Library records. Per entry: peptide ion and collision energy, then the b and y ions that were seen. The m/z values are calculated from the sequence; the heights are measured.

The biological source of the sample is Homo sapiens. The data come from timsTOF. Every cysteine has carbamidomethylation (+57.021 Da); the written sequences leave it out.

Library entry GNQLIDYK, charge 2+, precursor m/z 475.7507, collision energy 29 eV
300.1302 Th, 30 "b3"
310.1761 Th, 83 "y2"
413.2143 Th, 11 "b4"
425.2031 Th, 49 "y3"
526.2984 Th, 6 "b5"
538.2872 Th, 100 "y4"
641.3253 Th, 13 "b6"
651.3712 Th, 53 "y5"
779.4298 Th, 4 "y6"

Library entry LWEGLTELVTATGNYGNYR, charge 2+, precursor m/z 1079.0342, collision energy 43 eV
300.1707 Th, 51 "b2"
338.1823 Th, 42 "y2"
429.2133 Th, 61 "b3"
452.2252 Th, 19 "y3"
486.2347 Th, 61 "b4"
509.2467 Th, 70 "y4"
599.3188 Th, 34 "b5"
672.3100 Th, 36 "y5"
700.3665 Th, 34 "b6"
786.3529 Th, 29 "y6"
829.4091 Th, 39 "b7"
843.3744 Th, 100 "y7"
942.4931 Th, 76 "b8"
944.4221 Th, 46 "y8"
1015.4592 Th, 51 "y9"
1041.5615 Th, 93 "b9"
1116.5068 Th, 95 "y10"
1142.6093 Th, 11 "b10"
1213.6464 Th, 12 "b11"
1215.5753 Th, 27 "y11"
1314.6940 Th, 24 "b12"
1328.6593 Th, 8 "y12"
1371.7155 Th, 27 "b13"
1457.7019 Th, 11 "y13"
1485.7584 Th, 11 "b14"
1558.7496 Th, 11 "y14"

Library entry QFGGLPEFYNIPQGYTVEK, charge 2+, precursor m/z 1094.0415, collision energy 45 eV
333.1557 Th, 79 "b3"
375.2238 Th, 39 "y3"
390.1772 Th, 43 "b4"
476.2715 Th, 75 "y4"
503.2613 Th, 96 "b5"
639.3348 Th, 41 "y5"
696.3563 Th, 44 "y6"
824.4149 Th, 57 "y7"
921.4677 Th, 100 "y8"
1034.5516 Th, 32 "y9"
1039.4884 Th, 66 "b9"
1148.5946 Th, 43 "y10"
1266.6154 Th, 57 "b11"
1311.6580 Th, 68 "y11"
1587.7689 Th, 64 "y13"
1684.8217 Th, 47 "y14"

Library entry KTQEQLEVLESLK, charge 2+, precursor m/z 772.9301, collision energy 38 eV
347.2289 Th, 50 "y3"
476.2715 Th, 72 "y4"
589.3555 Th, 100 "y5"
615.3097 Th, 58 "b5"
728.3937 Th, 62 "b6"
817.4666 Th, 66 "y7"
857.4363 Th, 74 "b7"
930.5506 Th, 63 "y8"
956.5048 Th, 32 "b8"
1058.6093 Th, 35 "y9"
1069.5887 Th, 59 "b9"
1187.6519 Th, 44 "y10"
1198.6313 Th, 76 "b10"
1285.6635 Th, 80 "b11"
1315.7103 Th, 89 "y11"
1398.7474 Th, 48 "b12"
1416.7581 Th, 27 "y12"

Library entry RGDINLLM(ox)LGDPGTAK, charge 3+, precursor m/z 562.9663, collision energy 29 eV
218.1499 Th, 33 "y2"
335.1876 Th, 66 "b6^2"
391.7296 Th, 55 "b7^2"
442.2408 Th, 32 "b4"
453.2235 Th, 45 "y9^2"
465.2473 Th, 15 "b8^2"
473.2718 Th, 57 "y5"
509.7655 Th, 44 "y10^2"
550.3000 Th, 28 "b10^2"
556.2838 Th, 100 "b5"
588.2988 Th, 81 "y6"
645.3203 Th, 39 "y7"
669.3679 Th, 58 "b6"
758.4043 Th, 44 "y8"
782.4519 Th, 26 "b7"
905.4397 Th, 30 "y9"
929.4873 Th, 40 "b8"
1018.5237 Th, 17 "y10"
1131.6078 Th, 19 "y11"

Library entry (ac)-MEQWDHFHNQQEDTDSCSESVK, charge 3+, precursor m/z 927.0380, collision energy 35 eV
462.2558 Th, 22 "y4"
577.2296 Th, 81 "b8^2"
698.2804 Th, 90 "b10^2"
709.3185 Th, 34 "y6"
762.3097 Th, 100 "b11^2"
796.3505 Th, 45 "y7"
992.3818 Th, 34 "b15^2"
1012.4252 Th, 58 "y9"
1016.3931 Th, 63 "b7"
1024.4242 Th, 73 "y17^2"
1081.9376 Th, 81 "y18^2"
1256.4948 Th, 40 "y11"
1384.5532 Th, 50 "y12"

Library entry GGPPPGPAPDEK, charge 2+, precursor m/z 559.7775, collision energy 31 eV
309.1557 Th, 37 "b4"
406.2085 Th, 75 "b5"
463.2299 Th, 26 "b6"
559.2722 Th, 92 "y5"
560.2827 Th, 100 "b7"
656.3250 Th, 61 "y6"
728.3726 Th, 23 "b9"
810.3992 Th, 31 "y8"
843.3995 Th, 45 "b10"
907.4520 Th, 37 "y9"
972.4421 Th, 42 "b11"

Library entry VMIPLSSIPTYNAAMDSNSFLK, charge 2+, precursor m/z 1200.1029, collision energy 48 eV
344.2002 Th, 100 "b3"
554.3371 Th, 65 "b5"
728.4011 Th, 47 "b7"
841.4852 Th, 38 "b8"
1202.6489 Th, 77 "b11"
1558.7206 Th, 75 "y14"